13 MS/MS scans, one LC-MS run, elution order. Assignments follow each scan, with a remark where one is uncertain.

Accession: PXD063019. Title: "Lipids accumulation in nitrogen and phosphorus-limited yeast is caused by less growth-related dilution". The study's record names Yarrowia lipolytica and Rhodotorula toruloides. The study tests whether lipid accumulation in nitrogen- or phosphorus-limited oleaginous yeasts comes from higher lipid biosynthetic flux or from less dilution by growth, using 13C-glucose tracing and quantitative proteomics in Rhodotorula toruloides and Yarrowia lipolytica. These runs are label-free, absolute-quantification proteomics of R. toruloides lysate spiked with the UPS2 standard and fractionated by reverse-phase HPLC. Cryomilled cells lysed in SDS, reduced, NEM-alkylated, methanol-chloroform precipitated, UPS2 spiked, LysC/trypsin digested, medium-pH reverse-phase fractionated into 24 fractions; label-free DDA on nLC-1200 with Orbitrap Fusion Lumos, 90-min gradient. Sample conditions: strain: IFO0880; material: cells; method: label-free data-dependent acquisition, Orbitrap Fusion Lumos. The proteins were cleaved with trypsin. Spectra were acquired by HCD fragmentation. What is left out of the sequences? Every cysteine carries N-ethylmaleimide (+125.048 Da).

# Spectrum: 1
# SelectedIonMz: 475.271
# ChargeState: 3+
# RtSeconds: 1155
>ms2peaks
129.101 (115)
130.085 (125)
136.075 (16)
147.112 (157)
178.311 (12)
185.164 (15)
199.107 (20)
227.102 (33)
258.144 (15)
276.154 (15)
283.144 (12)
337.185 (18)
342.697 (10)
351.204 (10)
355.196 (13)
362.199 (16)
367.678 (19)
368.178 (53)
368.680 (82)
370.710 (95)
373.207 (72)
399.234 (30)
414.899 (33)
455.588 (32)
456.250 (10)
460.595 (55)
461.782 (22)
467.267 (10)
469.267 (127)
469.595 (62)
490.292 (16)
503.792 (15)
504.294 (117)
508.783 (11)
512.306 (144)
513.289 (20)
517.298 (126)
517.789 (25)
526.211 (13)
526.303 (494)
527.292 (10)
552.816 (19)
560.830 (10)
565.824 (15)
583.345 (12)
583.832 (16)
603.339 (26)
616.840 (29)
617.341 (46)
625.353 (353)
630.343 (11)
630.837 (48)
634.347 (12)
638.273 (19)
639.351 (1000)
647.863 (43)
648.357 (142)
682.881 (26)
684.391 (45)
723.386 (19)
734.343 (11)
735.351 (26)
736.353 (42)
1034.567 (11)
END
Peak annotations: y1+ 147.112, y2+ 276.154, y3+ 373.207, y6+ 684.391, y6++ 342.697, y9++ 513.289, y11++ 634.347, b3+ 399.234, b4+ 527.292, b6++ 370.710, b9++ 526.303, b11++ 639.351, y1-H2O+ 129.101, y1-NH3+ 130.085, y2-H2O+ 258.144, y3-H2O+ 355.196, b6-NH3+ 723.386, b6-NH3++ 362.199, b8-NH3++ 467.267, b9-NH3+ 1034.567, b9-H2O++ 517.298, b9-NH3++ 517.789, b10-H2O++ 565.824, b11-H2O++ 630.343, b11-NH3++ 630.837, parent-H2O+++ 469.267, parent-NH3+++ 469.595, int(TP) 199.107, int(PE) 227.102
Call: RLEQGRPLTPEK
How sure: 0.99
Runners-up: none found
Mods: none

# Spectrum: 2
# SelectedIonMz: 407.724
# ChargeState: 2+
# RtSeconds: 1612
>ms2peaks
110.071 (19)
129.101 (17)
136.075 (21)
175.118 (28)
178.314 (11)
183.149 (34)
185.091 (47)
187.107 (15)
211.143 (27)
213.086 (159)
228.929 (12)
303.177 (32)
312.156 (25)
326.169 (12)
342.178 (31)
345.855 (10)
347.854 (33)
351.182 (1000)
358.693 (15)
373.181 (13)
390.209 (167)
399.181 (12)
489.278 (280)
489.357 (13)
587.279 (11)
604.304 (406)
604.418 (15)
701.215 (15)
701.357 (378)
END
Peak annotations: y1+ 175.118, y3+ 303.177, y4+ 390.209, y5+ 489.278, y6+ 604.304, y7+ 701.357, y7++ 351.182, b2+ 211.143, b3+ 326.169, y4-NH3+ 373.181, y6-NH3+ 587.279, y7-H2O++ 342.178, a2+ 183.149, int(PD-CO) 185.091, int(VS) 187.107, int(PD) 213.086, int(PDV) 312.156
Call: IPDVSGAR
How sure: 0.99
Runners-up: none found
Mods: none

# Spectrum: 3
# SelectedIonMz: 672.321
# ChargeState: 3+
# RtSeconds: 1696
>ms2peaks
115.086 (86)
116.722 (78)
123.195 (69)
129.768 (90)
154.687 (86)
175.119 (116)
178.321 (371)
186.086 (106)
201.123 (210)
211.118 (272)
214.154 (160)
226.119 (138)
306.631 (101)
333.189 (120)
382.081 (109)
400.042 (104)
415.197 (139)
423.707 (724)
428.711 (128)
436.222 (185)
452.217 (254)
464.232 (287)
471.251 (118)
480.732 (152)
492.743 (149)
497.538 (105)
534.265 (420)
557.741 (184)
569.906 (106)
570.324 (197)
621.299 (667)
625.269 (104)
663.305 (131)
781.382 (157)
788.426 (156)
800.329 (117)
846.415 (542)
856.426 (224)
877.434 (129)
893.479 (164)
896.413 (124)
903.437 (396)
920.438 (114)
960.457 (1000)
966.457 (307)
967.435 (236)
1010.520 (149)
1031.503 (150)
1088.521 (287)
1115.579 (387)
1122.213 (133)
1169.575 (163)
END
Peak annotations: y1+ 175.119, y6+ 534.265, y7+ 621.299, y9+ 846.415, y9++ 423.707, y10+ 903.437, y10++ 452.217, y11+ 960.457, y11++ 480.732, y12+ 1031.503, y13+ 1088.521, b5+ 471.251, b6+ 570.324, b10+ 856.426, b15+ 1169.575, y9-NH3++ 415.197, b9-H2O+ 781.382, b12-H2O+ 966.457, b12-NH3+ 967.435, a2+ 214.154, int(PQ) 226.119
Call: QIASAVGGDGAGAGGPQSGGASSR
How sure: 0.90
Runners-up: none found
Mods: none

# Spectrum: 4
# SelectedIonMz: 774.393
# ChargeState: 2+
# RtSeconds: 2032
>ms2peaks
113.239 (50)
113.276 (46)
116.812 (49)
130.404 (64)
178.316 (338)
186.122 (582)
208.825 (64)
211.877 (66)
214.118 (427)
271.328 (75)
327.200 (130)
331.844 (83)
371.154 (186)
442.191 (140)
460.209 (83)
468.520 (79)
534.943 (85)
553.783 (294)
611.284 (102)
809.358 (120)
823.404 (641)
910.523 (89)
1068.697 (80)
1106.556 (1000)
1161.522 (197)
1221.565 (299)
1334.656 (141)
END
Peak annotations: y7+ 823.404, y10+ 1106.556, y10++ 553.783, y11+ 1221.565, y11++ 611.284, y12+ 1334.656, b2+ 214.118, b3+ 327.200, a2+ 186.122
Call: NVLDPSVPEHQANK
How sure: 0.90
Runners-up: none found
Mods: none

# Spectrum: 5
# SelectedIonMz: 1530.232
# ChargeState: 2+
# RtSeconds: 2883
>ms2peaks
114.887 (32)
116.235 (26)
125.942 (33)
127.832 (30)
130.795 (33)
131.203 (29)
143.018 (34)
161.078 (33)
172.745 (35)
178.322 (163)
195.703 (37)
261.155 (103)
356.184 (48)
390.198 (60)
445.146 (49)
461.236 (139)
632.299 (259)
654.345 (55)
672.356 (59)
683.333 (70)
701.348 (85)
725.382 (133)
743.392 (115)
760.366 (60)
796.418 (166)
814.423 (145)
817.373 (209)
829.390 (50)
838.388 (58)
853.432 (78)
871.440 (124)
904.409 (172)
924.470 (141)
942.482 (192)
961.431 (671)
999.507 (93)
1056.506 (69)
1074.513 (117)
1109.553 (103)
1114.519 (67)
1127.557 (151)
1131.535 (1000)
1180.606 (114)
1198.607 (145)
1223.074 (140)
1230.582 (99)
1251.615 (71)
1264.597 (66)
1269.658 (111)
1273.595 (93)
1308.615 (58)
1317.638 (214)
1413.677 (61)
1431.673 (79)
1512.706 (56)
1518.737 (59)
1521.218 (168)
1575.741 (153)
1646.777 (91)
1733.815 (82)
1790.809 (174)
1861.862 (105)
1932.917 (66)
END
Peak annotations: y2+ 261.155, y3+ 390.198, y4+ 461.236, y6+ 632.299, y7+ 760.366, y8+ 817.373, y9+ 904.409, y10+ 961.431, y11+ 1074.513, y12+ 1131.535, y14+ 1317.638, y15+ 1431.673, y16+ 1518.737, y17+ 1575.741, y18+ 1646.777, y19+ 1733.815, y20+ 1790.809, y21+ 1861.862, y22+ 1932.917, y30++ 1223.074, y31++ 1273.595, b7+ 672.356, b8+ 743.392, b9+ 814.423, b10+ 871.440, b11+ 942.482, b12+ 999.507, b14+ 1127.557, b15+ 1198.607, b16+ 1269.658, b18+ 1413.677, y11-H2O+ 1056.506, y12-NH3+ 1114.519, y31-H2O++ 1264.597, b7-H2O+ 654.345, b8-H2O+ 725.382, b9-H2O+ 796.418, b10-H2O+ 853.432, b11-H2O+ 924.470, b14-H2O+ 1109.553, b15-H2O+ 1180.606, b16-H2O+ 1251.615, parent-H2O++ 1521.218
Call: LLDTATGAAGAGGAAAGSAGSNSVGLGSGQGNAENK
How sure: 0.99
Runners-up: none found
Mods: none

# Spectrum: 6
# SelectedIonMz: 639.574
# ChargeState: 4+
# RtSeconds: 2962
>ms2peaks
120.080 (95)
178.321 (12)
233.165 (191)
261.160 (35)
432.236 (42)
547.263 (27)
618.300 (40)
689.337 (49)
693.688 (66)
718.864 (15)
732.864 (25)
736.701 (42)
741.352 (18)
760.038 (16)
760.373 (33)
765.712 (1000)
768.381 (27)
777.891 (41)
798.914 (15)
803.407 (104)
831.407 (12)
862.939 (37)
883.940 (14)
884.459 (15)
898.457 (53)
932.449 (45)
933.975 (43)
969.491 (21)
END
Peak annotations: y3+ 432.236, y4+ 547.263, y5+ 618.300, y6+ 689.337, y7+ 760.373, y8+ 831.407, y15++ 777.891, y17++ 883.940, y20+++ 693.688, y21+++ 736.701, y22+++ 765.712, y23+++ 803.407, b2+ 261.160, b15++ 798.914, b16++ 862.939, b17++ 898.457, b18++ 933.975, b19++ 969.491, a2+ 233.165, immonium F 120.080
Call: FISEGVRPDGRPVGEQAAAADAWR
How sure: 0.99
Runners-up: none found
Mods: none

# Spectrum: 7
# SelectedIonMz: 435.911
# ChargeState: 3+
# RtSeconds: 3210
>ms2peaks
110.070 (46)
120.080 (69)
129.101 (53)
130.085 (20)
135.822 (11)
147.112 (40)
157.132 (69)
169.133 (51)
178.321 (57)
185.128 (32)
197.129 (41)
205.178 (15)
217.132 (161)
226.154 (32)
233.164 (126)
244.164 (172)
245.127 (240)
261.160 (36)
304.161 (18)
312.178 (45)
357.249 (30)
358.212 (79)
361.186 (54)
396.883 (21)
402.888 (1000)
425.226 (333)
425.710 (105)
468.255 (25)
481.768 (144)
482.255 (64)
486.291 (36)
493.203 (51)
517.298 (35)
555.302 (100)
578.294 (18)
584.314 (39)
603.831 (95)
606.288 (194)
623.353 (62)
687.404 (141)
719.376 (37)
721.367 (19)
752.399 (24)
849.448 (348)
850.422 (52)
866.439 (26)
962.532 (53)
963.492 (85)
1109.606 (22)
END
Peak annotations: y1+ 147.112, y2+ 244.164, y3+ 357.249, y4+ 486.291, y5+ 623.353, y5++ 312.178, y6+ 752.399, y7+ 849.448, y7++ 425.226, y8+ 962.532, y8++ 481.768, y9+ 1109.606, y9++ 555.302, y10++ 603.831, y10+++ 402.888, b2+ 197.129, y1-H2O+ 129.101, y1-NH3+ 130.085, y2-H2O+ 226.154, a2+ 169.133, int(PFL) 358.212, int(PEHE) 493.203, int(PEHEI) 606.288, int(PFLPEH) 721.367, immonium H 110.070, immonium F 120.080
Call: VPFLPEHEIPK
How sure: 0.50
Runners-up: VPFLPEHELPK [0.50]

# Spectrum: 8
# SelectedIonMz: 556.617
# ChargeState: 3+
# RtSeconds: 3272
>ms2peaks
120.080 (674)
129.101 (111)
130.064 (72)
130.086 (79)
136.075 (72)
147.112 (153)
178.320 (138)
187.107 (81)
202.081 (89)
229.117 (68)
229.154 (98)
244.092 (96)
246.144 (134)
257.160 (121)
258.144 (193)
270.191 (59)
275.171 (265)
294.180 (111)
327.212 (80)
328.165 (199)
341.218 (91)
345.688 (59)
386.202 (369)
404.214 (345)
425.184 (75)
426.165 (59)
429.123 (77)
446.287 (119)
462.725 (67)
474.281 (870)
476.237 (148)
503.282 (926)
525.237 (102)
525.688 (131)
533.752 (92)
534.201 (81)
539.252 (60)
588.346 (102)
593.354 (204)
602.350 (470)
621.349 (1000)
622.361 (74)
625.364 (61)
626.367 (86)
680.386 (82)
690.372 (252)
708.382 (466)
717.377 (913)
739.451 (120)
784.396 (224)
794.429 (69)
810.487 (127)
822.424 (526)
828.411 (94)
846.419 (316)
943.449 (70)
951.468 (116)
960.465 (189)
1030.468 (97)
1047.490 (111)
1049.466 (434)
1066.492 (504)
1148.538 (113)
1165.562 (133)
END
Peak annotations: y1+ 147.112, y2+ 275.171, y3+ 404.214, y4+ 503.282, y5+ 602.350, y6+ 717.377, y7+ 846.419, y8+ 960.465, y9+ 1047.490, b2+ 270.191, b3+ 327.212, b4+ 474.281, b5+ 621.349, b6+ 708.382, b7+ 822.424, b8+ 951.468, b8++ 476.237, b9+ 1066.492, b9++ 533.752, b10+ 1165.562, y1-H2O+ 129.101, y1-NH3+ 130.086, y2-H2O+ 257.160, y2-NH3+ 258.144, y3-H2O+ 386.202, y7-H2O+ 828.411, y9-NH3+ 1030.468, b6-H2O+ 690.372, b6-H2O++ 345.688, b9-NH3+ 1049.466, b9-NH3++ 525.237, b10-NH3+ 1148.538, a4+ 446.287, a5+ 593.354, a6+ 680.386, a7+ 794.429, int(SN) 202.081, int(VE) 229.117, int(NE) 244.092, immonium F 120.080
Call: RLGFFSNEDVVEQK
How sure: 0.99
Runners-up: none found
Mods: none

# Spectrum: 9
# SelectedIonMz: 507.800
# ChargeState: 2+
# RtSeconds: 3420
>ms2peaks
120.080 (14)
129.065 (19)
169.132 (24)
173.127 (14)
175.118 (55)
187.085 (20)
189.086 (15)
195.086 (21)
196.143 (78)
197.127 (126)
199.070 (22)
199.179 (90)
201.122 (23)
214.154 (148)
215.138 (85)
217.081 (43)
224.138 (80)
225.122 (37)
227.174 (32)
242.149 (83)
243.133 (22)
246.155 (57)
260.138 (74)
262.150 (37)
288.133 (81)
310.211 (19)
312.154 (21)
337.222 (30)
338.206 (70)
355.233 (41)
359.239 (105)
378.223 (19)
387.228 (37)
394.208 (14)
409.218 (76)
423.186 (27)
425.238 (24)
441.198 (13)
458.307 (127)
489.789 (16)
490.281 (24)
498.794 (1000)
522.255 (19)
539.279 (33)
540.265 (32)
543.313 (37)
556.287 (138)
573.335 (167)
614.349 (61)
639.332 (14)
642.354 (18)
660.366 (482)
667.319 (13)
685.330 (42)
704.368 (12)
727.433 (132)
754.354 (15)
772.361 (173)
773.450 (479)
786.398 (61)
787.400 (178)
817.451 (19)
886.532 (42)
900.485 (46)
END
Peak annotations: y1+ 175.118, y2+ 246.155, y3+ 359.239, y4+ 458.307, y5+ 573.335, y6+ 660.366, y7+ 773.450, y7++ 387.228, y8+ 886.532, b2+ 242.149, b3+ 355.233, y6-H2O+ 642.354, y7-H2O++ 378.223, b2-H2O+ 224.138, b2-NH3+ 225.122, b3-H2O+ 337.222, b3-NH3+ 338.206, b4-NH3+ 425.238, b5-H2O+ 539.279, b5-NH3+ 540.265, b6-NH3+ 639.332, a2+ 214.154, parent-H2O++ 498.794, int(LS-CO) 173.127, int(LL-CO) 199.179, int(LS) 201.122, int(LL) 227.174
Call: QLLSDVIAR
How sure: 0.99
Runners-up: none found
Mods: none

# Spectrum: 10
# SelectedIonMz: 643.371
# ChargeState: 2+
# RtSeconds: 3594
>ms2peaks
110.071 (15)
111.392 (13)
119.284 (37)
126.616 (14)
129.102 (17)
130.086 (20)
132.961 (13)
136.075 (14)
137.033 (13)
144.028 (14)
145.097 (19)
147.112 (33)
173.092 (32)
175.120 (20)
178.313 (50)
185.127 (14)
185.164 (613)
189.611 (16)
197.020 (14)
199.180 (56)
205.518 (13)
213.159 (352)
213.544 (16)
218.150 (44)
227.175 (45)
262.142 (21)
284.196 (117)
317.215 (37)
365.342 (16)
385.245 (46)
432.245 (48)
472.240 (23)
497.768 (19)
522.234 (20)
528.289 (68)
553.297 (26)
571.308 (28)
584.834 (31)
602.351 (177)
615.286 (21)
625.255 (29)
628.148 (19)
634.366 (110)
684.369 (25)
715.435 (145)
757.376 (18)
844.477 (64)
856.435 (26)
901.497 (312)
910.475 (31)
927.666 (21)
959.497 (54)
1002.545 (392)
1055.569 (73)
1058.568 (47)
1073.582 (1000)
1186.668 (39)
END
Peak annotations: y1+ 147.112, y2+ 218.150, y3+ 317.215, y4+ 432.245, y6+ 602.351, y7+ 715.435, y8+ 844.477, y9+ 901.497, y10+ 1002.545, y11+ 1073.582, y12+ 1186.668, b2+ 213.159, b3+ 284.196, b4+ 385.245, b6+ 571.308, y1-H2O+ 129.102, y1-NH3+ 130.086, y11-H2O+ 1055.569, y11-H2O++ 528.289, y12-H2O++ 584.834, b6-H2O+ 553.297, a2+ 185.164, parent-H2O++ 634.366, int(AT-CO) 145.097, int(AT) 173.092, int(IA) 185.127
Call: VIATGELGLDVAK
How sure: 0.99
Runners-up: none found
Mods: none

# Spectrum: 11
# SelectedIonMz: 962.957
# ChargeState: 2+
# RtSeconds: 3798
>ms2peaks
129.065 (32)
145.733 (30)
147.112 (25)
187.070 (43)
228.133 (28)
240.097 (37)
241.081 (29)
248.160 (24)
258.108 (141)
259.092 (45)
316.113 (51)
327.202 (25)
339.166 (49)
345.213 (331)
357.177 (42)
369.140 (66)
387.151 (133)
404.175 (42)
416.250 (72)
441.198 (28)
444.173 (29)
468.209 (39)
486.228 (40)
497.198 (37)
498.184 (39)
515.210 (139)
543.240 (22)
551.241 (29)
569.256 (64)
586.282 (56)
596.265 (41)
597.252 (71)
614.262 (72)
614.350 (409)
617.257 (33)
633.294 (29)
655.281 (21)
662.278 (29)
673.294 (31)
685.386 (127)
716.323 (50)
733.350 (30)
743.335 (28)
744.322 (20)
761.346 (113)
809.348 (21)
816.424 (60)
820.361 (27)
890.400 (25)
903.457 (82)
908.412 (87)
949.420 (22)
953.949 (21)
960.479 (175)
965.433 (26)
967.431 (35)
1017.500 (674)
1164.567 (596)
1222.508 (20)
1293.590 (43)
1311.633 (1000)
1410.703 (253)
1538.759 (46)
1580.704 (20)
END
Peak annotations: y1+ 147.112, y2+ 248.160, y3+ 345.213, y4+ 416.250, y6+ 614.350, y7+ 685.386, y8+ 816.424, y9+ 903.457, y10+ 960.479, y11+ 1017.500, y12+ 1164.567, y13+ 1311.633, y14+ 1410.703, y15+ 1538.759, b2+ 129.065, b3+ 258.108, b4+ 387.151, b5+ 515.210, b7+ 761.346, b8+ 908.412, b9+ 965.433, b16+ 1580.704, y3-H2O+ 327.202, b3-H2O+ 240.097, b4-H2O+ 369.140, b5-H2O+ 497.198, b5-NH3+ 498.184, b6-H2O+ 596.265, b6-NH3+ 597.252, b7-H2O+ 743.335, b7-NH3+ 744.322, b8-H2O+ 890.400, b12-H2O+ 1222.508, a7+ 733.350, parent-H2O++ 953.949, int(GE) 187.070, int(QV) 228.133, int(EE-H2O) 241.081, int(EE) 259.092, int(GEE) 316.113, int(EQV-H2O) 339.166, int(EQV) 357.177, int(GEEQ) 444.173
Call: AGEEQVFFGGSMAPTAPTK
How sure: 0.99
Runners-up: none found
Mods: none

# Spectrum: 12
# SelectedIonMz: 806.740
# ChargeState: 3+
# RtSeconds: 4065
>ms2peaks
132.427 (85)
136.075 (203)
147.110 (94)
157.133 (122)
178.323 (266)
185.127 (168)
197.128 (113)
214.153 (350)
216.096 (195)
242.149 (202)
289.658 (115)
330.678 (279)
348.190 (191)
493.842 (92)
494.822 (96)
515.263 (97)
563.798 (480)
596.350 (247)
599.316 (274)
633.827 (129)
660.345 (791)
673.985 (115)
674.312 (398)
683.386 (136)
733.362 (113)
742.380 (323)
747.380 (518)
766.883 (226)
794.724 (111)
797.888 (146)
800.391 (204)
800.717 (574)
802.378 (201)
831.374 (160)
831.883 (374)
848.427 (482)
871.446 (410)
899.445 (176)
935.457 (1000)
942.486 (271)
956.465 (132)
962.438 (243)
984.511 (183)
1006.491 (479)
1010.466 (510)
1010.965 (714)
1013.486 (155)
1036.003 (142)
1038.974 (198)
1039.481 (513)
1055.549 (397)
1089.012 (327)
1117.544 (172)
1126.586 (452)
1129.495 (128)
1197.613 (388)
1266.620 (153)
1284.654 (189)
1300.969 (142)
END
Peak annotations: y5+ 660.345, y5++ 330.678, y6+ 747.380, y7+ 848.427, y8+ 935.457, y9+ 1006.491, y20++ 1036.003, y21++ 1117.544, b2+ 185.127, b3+ 348.190, b9+ 984.511, b10+ 1055.549, b11+ 1126.586, b11++ 563.798, b12+ 1197.613, b12++ 599.316, b13+ 1284.654, b15++ 742.380, y5-CH4SO+ 596.350, y6-CH4SO+ 683.386, b13-H2O++ 633.827, a2+ 157.133, int(LQ-CO) 214.153, int(SQ) 216.096, int(LQ) 242.149, immonium Y 136.075
Call: LAYADLSHLAAASQASTSPLQM(+15.99)R
How sure: 0.99
Runners-up: none found
Mods: oxidation on M22

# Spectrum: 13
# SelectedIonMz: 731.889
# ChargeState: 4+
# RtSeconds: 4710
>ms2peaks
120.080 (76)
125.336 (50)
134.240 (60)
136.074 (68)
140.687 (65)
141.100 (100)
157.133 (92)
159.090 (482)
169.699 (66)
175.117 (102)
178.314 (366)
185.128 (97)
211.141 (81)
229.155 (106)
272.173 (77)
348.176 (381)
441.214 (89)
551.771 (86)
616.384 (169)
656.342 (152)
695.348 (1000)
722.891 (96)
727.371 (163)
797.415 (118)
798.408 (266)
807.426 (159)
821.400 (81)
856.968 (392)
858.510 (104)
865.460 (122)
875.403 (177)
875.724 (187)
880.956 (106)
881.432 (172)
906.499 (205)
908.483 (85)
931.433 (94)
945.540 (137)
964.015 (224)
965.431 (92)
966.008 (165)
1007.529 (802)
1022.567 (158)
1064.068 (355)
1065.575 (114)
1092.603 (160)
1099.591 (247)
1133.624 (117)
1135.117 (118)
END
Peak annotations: y6+ 695.348, y6++ 348.176, y7+ 881.432, y7++ 441.214, y14++ 807.426, y15++ 856.968, y16++ 906.499, y17++ 964.015, y18++ 1007.529, y19++ 1064.068, y20++ 1099.591, y21++ 1135.117, b2+ 185.128, b7+ 656.342, b8+ 727.371, b9+ 798.408, b18++ 880.956, b20++ 966.008, b21++ 1022.567, a2+ 157.133, immonium W 159.090
Call: IAQQSGAAALSDVVALHQVALWPANEHK
How sure: 0.90
Runners-up: none found
Mods: none